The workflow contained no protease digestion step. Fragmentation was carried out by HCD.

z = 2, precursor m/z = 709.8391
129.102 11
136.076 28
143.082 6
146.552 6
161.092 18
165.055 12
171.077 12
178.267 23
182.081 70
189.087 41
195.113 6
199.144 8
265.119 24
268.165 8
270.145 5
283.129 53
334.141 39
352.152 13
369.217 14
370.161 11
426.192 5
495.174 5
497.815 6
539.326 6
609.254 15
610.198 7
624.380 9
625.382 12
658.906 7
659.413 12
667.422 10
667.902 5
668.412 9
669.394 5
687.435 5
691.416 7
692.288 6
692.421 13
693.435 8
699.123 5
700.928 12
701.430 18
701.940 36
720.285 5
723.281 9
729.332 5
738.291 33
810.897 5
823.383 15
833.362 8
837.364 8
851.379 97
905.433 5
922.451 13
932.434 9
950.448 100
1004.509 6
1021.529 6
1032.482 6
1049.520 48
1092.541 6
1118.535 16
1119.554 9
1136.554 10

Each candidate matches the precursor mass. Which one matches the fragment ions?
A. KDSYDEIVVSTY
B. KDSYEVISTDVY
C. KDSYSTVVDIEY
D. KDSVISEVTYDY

A
Matched b and y ions stand at 10 for A, 2 for B, 1 for C and 1 for D.

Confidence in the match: very strong
Matched peaks:
- y1, 182.08
- y2, 283.13
- y3, 370.16
- b5, 609.25
- b6, 738.29
- b7, 851.38
- b7 2+, 426.19
- b8, 950.45
- b9, 1049.52
- b10, 1136.55
- y2-H2O, 265.12
- y3-H2O, 352.15
- b6-H2O, 720.29
- b7-H2O, 833.36
- b8-H2O, 932.43
- b9-NH3, 1032.48
- b10-H2O, 1118.54
- a7, 823.38
- a8, 922.45
- int. ST-CO, 161.09
- int. ST-H2O, 171.08
- int. ST, 189.09
- int. VV, 199.14
- int. SYDE, 495.17
- imm Y, 136.08